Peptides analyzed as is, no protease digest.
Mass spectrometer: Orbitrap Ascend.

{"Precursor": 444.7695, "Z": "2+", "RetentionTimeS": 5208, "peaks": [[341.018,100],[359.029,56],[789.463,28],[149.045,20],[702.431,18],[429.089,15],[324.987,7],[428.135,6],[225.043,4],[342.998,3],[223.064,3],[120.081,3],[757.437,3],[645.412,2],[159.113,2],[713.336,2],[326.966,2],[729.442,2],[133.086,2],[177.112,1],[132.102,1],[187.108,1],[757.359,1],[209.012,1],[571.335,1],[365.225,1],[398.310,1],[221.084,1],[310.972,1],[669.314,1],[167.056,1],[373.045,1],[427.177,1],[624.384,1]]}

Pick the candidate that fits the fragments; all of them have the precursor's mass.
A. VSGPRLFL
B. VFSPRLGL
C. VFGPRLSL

Candidate A: VSGPRLFL.

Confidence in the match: 95%
Assigned peaks:
132.102 y1
645.412 y5
702.431 y6
789.463 y7
187.108 b2
757.437 b7
159.113 a2
729.442 a7
120.081 immonium F